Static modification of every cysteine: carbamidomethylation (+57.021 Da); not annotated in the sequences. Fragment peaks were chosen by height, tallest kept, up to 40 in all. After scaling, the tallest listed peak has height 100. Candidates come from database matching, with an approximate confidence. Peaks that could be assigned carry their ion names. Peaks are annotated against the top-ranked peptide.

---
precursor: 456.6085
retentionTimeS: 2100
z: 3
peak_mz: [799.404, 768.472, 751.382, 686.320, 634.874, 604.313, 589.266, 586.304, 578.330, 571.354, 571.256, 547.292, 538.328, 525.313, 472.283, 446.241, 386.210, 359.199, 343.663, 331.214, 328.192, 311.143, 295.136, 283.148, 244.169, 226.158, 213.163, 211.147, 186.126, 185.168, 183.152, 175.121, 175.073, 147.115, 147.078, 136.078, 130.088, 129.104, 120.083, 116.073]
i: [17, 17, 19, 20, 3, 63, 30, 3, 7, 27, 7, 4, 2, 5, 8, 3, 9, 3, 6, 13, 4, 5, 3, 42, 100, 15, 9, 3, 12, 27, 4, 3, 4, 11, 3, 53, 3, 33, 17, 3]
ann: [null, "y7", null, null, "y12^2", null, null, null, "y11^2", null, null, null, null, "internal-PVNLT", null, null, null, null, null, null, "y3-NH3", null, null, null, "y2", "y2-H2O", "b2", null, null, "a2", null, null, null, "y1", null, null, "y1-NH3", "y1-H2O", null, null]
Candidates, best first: {"VLSDGKPVNLTPK": 0.90}
Modifications: none; Chemical formula: C61H106N16O19; Monoisotopic mass: 1366.7820 Da; Precursor mass error: +15.8 ppm; Bonds covered: 5 of 12; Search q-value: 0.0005; Precursor neutral mass: 1366.804 Da

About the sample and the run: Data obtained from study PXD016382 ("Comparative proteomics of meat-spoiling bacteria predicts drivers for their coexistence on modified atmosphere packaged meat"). The digest was prepared with trypsin. The instrument was Q Exactive HF-X, and the fragmentation method was HCD.